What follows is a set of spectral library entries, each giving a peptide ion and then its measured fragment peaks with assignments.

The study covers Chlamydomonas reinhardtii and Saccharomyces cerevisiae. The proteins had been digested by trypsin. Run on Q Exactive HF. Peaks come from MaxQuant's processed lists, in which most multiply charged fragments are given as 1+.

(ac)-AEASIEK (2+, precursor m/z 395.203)
57.034:86
60.045:107 "imm(S)"
60.056:59
70.066:306
72.081:216
74.061:128
84.045:167 "imm(E-H2O)"
84.081:294 "imm(K-NH3)"
85.011:142
86.061:571 "a1"
86.097:889 "imm(L/I)"
87.027:110
101.071:90
102.055:834 "imm(E)"
103.022:237
103.039:423
110.071:58
111.117:78
113.059:77
114.055:999 "b1"
117.055:89
120.081:93
121.032:75
122.081:74
129.054:157
129.102:416 "y1-H2O"
130.087:212 "y1-NH3"
134.993:252
136.076:100
143.118:67
147.113:464 "y1"
153.004:93
155.082:171
157.133:83
171.113:61
173.129:282 "internal SI-CO"
175.119:181
183.077:100
187.097:93
187.144:255
198.113:108
201.124:135 "internal SI"
210.026:69
211.097:81
215.139:104
224.261:113
240.135:152
243.097:272 "b2"
243.124:64
254.150:98
258.145:614 "y2-H2O"
270.108:128 "internal EAS-H2O"
276.155:603 "y2"
285.134:68
288.118:77 "internal EAS"
337.187:118
355.197:114
383.195:82
389.238:144 "y3"
444.278:64
476.271:405 "y4"
547.308:355 "y5"
658.339:81 "y6-H2O"
676.346:171 "y6"
Probability: 99%